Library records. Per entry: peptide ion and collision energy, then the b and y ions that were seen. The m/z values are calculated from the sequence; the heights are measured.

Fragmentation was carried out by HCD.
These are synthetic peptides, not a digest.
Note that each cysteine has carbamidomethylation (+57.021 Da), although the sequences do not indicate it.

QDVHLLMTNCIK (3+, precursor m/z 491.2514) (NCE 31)
147.113: I = 93 [y1]
244.093: I = 28 [b2]
260.197: I = 35 [y2]
297.156: I = 6 [b5 2+]
318.163: I = 6 [y5 2+]
343.161: I = 3 [b3]
353.698: I = 4 [b6 2+]
383.683: I = 2 [y6 2+]
480.220: I = 26 [b4]
534.270: I = 45 [y4]
565.296: I = 28 [y9 2+]
593.304: I = 16 [b5]
614.831: I = 3 [y10 2+]
635.318: I = 100 [y5]
663.321: I = 4 [b11 2+]
672.344: I = 5 [y11 2+]
766.359: I = 69 [y6]
879.443: I = 24 [y7]
992.527: I = 21 [y8]
1052.519: I = 1 [b9]
1129.586: I = 1 [y9]

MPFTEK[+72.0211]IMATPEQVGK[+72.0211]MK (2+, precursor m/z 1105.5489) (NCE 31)
147.113: I = 14 [y1]
229.101: I = 14 [b2]
278.153: I = 12 [y2]
376.169: I = 14 [b3]
535.291: I = 27 [y4]
606.259: I = 35 [b5]
891.460: I = 24 [y7]
919.459: I = 23 [b7]
988.513: I = 74 [y8]
1089.561: I = 54 [y9]
1160.598: I = 21 [y10]
1291.638: I = 100 [y11]
1404.723: I = 19 [y12]
1604.839: I = 12 [y13]
1733.881: I = 34 [y14]
1834.929: I = 4 [y15]

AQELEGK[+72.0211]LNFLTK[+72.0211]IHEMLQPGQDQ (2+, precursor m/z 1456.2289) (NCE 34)
200.103: I = 20 [b2]
262.103: I = 8 [y2]
329.146: I = 17 [b3]
442.230: I = 4 [b4]
544.236: I = 100 [y5]
828.410: I = 7 [b7]
1182.521: I = 4 [y10]

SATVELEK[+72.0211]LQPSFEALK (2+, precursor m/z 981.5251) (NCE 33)
147.113: I = 35 [y1]
159.076: I = 12 [b2]
260.124: I = 12 [b3]
260.197: I = 12 [y2]
331.234: I = 9 [y3]
359.193: I = 7 [b4]
460.277: I = 12 [y4]
488.235: I = 7 [b5]
601.319: I = 7 [b6]
607.345: I = 9 [y5]
730.362: I = 7 [b7]
791.430: I = 100 [y7]
919.488: I = 16 [y8]
930.478: I = 24 [b8]
1032.572: I = 29 [y9]
1043.562: I = 17 [b9]
1232.688: I = 28 [y10]
1361.731: I = 24 [y11]
1474.815: I = 17 [y12]
1603.858: I = 12 [y13]